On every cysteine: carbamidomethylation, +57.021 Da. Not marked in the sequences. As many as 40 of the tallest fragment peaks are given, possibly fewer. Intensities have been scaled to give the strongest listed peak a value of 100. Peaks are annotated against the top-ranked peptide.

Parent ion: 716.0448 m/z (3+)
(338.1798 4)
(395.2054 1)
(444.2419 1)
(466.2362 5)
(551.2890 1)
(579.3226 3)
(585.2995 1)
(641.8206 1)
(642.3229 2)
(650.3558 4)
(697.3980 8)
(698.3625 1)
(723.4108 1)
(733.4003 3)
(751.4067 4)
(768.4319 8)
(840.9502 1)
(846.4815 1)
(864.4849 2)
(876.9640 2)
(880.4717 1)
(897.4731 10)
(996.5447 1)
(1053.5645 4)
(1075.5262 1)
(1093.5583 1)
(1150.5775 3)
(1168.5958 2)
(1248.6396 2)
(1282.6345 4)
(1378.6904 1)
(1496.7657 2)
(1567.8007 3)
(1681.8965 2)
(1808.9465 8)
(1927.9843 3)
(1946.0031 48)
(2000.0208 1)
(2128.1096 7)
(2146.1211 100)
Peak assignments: [(444.2419, "y4"), (697.3980, "y6"), (768.4319, "y7"), (897.4731, "y8"), (996.5447, "y9"), (1053.5645, "y10"), (1168.5958, "y11"), (1282.6345, "y12"), (641.8206, "y12^2"), (698.3625, "y13^2"), (1496.7657, "y14"), (1567.8007, "y15"), (840.9502, "y16^2"), (1808.9465, "y18"), (1946.0031, "y19"), (338.1798, "b3"), (395.2054, "b4"), (466.2362, "b5"), (579.3226, "b6"), (650.3558, "b7"), (751.4067, "b8"), (864.4849, "b9"), (1093.5583, "b11"), (1150.5775, "b12"), (1378.6904, "b14"), (2000.0208, "b20"), (1927.9843, "y19-H2O"), (733.4003, "b8-H2O"), (846.4815, "b9-H2O"), (723.4108, "a8"), (2146.1211, "parent"), (551.2890, "internal PRPAE")]
Likeliest peptide: TVHGALATLNDGVEAPRPAEK
Confidence: confident, 99%
Molecular formula: C92H152N28O31
Calculated monoisotopic mass: 2145.1178 Da
Intensity explained: 93%
Bond coverage: 16 of 20
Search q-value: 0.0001
Protein match: ROS/MUCR transcriptional regulator (CCNA_01418, A0A0H3C7B0)
Organism: Caulobacter vibrioides
Neutral mass: 2145.113 Da

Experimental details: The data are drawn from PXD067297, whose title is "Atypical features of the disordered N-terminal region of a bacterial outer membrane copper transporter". Sample species: Caulobacter vibrioides NA1000. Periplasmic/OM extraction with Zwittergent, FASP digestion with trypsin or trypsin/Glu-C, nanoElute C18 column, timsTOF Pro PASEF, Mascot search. Experimental condition: strain: NA1000; medium: PYE. Digestion was done with trypsin. Recorded on timsTOF Pro.